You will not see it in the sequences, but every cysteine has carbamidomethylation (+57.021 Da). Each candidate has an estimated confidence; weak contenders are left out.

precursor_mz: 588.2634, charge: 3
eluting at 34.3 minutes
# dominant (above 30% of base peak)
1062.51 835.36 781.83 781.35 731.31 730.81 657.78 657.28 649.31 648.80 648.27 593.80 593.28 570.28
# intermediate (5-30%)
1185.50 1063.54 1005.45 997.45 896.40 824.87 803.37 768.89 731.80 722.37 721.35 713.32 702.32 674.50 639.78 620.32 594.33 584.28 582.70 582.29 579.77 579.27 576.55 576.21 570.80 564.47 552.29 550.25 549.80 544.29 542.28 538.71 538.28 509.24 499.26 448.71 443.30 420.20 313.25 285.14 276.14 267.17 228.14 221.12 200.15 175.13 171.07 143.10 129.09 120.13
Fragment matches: y1 +R at 175.13 | y3 +HM at 443.30 | y4 +V at 542.28 | y5 +C at 702.32 | y6^2+ +H at 420.20 | y7 +G at 896.40 | y7^2+ at 448.71 | y8 +T at 997.45 | y8^2+ at 499.26 | y9^2+ +T at 549.80 | y10 +S at 1185.50 | y10^2+ at 593.28 | y11^2+ +Q at 657.28 | y12^2+ +F at 730.81 | y13^2+ +T at 781.35 | y14^2+ +S at 824.87 | b4-H2O at 285.14 | b7-NH3 or y11-H2O^2+ at 648.27 | precursor-H2O^3+ at 582.29 | F immonium at 120.13
Call: GGSTFQSTTGHCVHMR - secure
Elemental formula: C71H111N25O24S2; Share of listed intensity explained: 37%; Cleavages seen: 13 of 15; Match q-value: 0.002; Termini: one end was not made by the enzyme

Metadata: Material from Homo sapiens was analysed. The proteins underwent trypsin digestion. The peptide ions were fragmented by HCD; the mass spectrometer was Orbitrap Fusion Lumos. Fragment tolerance: 0.5 m/z.